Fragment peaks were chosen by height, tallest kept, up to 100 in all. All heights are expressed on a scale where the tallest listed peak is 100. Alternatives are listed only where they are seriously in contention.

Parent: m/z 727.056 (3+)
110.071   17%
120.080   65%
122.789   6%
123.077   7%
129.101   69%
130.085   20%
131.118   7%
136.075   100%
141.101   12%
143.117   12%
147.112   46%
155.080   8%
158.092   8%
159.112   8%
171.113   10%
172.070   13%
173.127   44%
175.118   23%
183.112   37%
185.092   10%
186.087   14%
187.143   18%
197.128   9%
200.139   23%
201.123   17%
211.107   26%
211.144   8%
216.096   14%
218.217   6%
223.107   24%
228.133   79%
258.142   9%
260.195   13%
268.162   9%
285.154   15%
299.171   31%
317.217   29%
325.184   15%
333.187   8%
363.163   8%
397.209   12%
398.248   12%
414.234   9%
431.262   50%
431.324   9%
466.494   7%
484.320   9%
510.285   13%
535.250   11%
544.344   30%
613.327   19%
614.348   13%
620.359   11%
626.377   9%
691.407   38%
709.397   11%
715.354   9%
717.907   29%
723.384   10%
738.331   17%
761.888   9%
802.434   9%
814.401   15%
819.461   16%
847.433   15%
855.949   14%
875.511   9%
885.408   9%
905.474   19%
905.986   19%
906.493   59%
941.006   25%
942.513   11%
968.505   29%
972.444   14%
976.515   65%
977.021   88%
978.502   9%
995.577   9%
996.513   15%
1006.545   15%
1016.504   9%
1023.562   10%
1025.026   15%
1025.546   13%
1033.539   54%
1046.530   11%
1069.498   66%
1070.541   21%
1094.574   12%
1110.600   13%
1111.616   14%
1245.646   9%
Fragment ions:
147.11	y1 +K
260.20	y2 +L
317.22	y3 +G
159.11	y3(2+)
431.26	y4 +N
544.34	y5 +I
691.41	y6 +F
819.46	y7 +Q
906.49	y8 +S
855.95	y15(2+)
905.47	y16(2+) +V
941.01	y17(2+) +A
976.52	y18(2+) +A
1033.54	y19(2+) +N
228.13	b2 +IN
299.17	b3 +A
1023.56	b10
1110.60	b11 +S
129.10	y1-H2O
130.09	y1-NH3
414.23	y4-NH3
802.43	y7-NH3
847.43	y15-NH3(2+)
1025.03	y19-NH3(2+)
211.11	b2-NH3
875.51	b9-NH3
1006.55	b10-NH3
200.14	a2
995.58	a10
143.12	int. AV-CO
158.09	int. NA-CO
171.11	int. AV
172.07	int. NG
186.09	int. NA
211.14	int. PL
216.10	int. SQ
268.16	int. PLG
285.15	int. ING
363.16	int. SQF
398.25	int. AAVR
120.08	imm(F)
136.08	imm(Y)
977.02	y18(2+) isotope
Peptide call: INAAVRPLGMSYSQFINGLK
Conf.: firm
Mods: none
Monoisotopic mass: 2178.1619 Da
Share of listed intensity explained: 61%
Cleavages seen: 15 of 19
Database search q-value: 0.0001
Neutral mass: 2178.146 Da

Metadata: Proteins were digested with trypsin. The mass spectrometer used was Orbitrap Exploris 480, with HCD as the fragmentation method.